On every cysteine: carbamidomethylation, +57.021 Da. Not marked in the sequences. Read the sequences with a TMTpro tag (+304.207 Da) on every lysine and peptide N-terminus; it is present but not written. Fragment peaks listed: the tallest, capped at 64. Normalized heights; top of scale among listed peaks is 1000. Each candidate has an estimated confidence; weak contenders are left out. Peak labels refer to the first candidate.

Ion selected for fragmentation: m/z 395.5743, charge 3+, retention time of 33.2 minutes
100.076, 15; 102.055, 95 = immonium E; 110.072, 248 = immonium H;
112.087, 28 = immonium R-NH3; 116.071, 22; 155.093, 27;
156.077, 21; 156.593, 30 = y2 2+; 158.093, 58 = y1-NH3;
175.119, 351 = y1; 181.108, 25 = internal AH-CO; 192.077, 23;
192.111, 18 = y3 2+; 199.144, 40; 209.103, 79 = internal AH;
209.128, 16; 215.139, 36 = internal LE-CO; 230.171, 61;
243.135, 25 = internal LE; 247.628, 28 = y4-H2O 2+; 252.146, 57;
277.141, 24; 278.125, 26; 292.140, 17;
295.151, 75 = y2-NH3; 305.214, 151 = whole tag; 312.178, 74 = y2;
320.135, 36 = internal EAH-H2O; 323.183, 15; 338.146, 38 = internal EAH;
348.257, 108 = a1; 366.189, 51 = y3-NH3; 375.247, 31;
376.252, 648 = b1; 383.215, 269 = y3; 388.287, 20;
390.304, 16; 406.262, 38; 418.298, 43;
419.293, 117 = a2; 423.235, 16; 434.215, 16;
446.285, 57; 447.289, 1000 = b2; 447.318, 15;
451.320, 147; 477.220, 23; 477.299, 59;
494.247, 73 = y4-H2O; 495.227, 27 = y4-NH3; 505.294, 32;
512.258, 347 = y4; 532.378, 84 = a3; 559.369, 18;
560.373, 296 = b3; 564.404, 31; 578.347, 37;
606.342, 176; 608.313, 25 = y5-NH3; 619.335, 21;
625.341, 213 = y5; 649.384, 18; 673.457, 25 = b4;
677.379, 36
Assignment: AAILEAHR [99%]
PTMs: only the fixed ones | Elemental formula: C46[13C]7H90N14[15N]2O14 | Mass error: +1.1 ppm | Bond coverage: 7 of 7 | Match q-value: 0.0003 | Measured neutral mass: 1183.701 Da | Residues the ladder does not order: none

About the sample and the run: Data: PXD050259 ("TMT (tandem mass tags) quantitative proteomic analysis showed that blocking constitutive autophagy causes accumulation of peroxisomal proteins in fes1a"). The sample was prepared from Arabidopsis thaliana. Sample conditions: material: seedlings; medium: MS solid medium. Proteolysis: trypsin. The fragmentation method was HCD, and the measurements were made on Q Exactive HF.